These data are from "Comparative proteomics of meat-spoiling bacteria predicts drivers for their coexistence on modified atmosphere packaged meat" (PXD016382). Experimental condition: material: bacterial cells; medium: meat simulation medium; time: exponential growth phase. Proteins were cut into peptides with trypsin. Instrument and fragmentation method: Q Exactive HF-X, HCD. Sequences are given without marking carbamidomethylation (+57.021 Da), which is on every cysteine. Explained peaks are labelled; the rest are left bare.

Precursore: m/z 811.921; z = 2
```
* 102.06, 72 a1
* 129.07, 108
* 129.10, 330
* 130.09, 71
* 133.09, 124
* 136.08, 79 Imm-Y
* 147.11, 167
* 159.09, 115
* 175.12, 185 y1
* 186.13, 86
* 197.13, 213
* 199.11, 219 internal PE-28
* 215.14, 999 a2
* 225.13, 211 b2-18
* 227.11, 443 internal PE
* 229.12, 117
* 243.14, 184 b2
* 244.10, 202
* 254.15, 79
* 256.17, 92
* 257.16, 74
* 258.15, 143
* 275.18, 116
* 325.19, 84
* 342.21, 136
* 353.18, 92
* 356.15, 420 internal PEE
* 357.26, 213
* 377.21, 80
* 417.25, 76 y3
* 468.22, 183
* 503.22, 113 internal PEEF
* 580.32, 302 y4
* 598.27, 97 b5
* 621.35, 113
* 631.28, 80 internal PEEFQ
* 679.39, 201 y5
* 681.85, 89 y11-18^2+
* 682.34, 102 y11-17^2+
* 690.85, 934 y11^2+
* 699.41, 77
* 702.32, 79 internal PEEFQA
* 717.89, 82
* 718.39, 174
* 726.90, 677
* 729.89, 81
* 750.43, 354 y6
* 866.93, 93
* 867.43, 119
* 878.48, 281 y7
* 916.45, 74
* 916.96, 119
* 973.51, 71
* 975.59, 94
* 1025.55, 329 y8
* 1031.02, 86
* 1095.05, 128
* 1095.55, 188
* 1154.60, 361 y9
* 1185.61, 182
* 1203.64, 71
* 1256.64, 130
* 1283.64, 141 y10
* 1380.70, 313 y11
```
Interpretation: EIPEEFQAVYLER
P(correct): 0.99
Elemental formula: C74H111N17O24
Theoretical neutral mass: 1621.7988 Da
Cleavages seen: 10 of 12
From protein: HD domain-containing protein (CKN69_00415, A0A2R7ZY34)
Residues: 107-119
Taxon: Carnobacterium divergens
Measured neutral mass: 1621.827 Da
Order not fixed by the main ion series: E1-I2, L11-E12